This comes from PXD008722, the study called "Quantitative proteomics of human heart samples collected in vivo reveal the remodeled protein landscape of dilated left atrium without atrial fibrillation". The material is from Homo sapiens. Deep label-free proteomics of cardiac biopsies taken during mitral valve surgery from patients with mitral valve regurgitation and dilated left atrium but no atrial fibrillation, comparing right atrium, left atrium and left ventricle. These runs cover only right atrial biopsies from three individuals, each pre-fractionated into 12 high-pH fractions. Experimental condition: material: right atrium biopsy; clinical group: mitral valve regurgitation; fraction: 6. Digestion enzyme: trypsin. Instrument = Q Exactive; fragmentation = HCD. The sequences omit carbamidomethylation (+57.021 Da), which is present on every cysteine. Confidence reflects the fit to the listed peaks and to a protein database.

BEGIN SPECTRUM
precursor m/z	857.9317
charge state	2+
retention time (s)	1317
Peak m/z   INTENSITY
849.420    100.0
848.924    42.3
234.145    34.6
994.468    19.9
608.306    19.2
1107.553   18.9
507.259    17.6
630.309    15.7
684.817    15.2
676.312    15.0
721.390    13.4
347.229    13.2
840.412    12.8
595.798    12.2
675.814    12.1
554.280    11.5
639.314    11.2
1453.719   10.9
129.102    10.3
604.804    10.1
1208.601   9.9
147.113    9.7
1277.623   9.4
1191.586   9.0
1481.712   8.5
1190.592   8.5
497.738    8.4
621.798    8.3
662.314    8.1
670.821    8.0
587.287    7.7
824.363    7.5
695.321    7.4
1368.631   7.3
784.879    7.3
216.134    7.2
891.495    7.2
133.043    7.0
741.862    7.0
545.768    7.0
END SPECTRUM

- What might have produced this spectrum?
  QASHRDEGILTCISK
Chance of being right: 0.99

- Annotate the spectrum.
  - 147.11: y1 +K
- 234.15: y2 +S
- 347.23: y3 +I
- 507.26: y4 +C
- 608.31: y5 +T
- 721.39: y6 +L
- 891.50: y8 +GI
- 695.32: b6
- 824.36: b7 +E
- 994.47: b9 +GI
- 497.74: b9^2
- 1107.55: b10 +L
- 554.28: b10^2
- 1208.60: b11 +T
- 604.80: b11^2
- 1368.63: b12 +C
- 684.82: b12^2
- 1481.71: b13 +I
- 784.88: b14^2 +S
- 129.10: y1-H2O
- 216.13: y2-H2O
- 545.77: b10-NH3^2
- 1190.59: b11-H2O
- 595.80: b11-H2O^2
- 675.81: b12-H2O^2
- 676.31: b12-NH3^2
- 1453.72: a13
- 848.92: precursor-H2O^2
- 849.42: precursor-NH3^2
- 133.04: imm(C(cam))
- 1191.59: b11-H2O iso1

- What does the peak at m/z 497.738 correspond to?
  mz=497.738; ion=b9^2; description=the first 9 residues (QASHRDEGI), charge 2+

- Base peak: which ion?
  The signal at m/z 849.420 corresponds to precursor-NH3^2, namely the whole peptide after loss of ammonia.

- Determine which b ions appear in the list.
  b6, b7, b9, b10, b11, b12, b13 and b14.

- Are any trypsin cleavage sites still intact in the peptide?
  Yes, 1; the enzyme did not cut after R5.